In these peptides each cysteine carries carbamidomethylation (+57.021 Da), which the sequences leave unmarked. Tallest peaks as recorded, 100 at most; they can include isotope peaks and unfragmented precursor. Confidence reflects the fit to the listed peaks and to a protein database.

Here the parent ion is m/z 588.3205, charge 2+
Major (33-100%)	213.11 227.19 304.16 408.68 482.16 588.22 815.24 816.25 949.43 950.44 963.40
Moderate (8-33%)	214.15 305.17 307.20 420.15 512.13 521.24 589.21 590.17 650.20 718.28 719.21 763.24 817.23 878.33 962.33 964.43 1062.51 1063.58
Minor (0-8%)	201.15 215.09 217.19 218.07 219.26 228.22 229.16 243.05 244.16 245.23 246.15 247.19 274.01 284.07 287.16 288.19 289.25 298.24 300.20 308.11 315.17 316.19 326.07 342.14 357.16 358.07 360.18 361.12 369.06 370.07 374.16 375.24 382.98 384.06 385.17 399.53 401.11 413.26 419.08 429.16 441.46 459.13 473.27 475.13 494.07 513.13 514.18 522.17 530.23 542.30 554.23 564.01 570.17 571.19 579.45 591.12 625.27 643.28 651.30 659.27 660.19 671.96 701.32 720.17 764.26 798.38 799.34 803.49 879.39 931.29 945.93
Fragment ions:
y2: 307.20
y3: 420.15
y4: 521.24
y5: 650.20
y6: 763.24
y7: 878.33
y8: 949.43
y9: 1062.51
b2: 227.19
b3: 298.24
b4: 413.26
a4: 385.17
y4+i: 522.17
y5+i: 651.30
y6+i: 764.26
y7+i: 879.39
y8+i: 950.44
y9+i: 1063.58
Candidate sequences:
1) ILADLETLCK	0.99
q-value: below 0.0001; Protein: Bifunctional oligoribonuclease and PAP phosphatase NrnA (nrnA, O34600); Taxon: Bacillus subtilis; Order not shown by the fragments: C9-K10

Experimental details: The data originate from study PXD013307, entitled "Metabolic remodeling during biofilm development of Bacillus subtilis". The sample material stems from Bacillus subtilis subsp. subtilis NCIB 3610 = ATCC 6051 = DSM 10. The sample: strain: NCIB 3610; material: pellicle biofilm cells; time: 32 h. Proteolysis was carried out with trypsin. Peptide fragmentation: HCD. Fragment masses are of low resolution, good to about 0.5 m/z.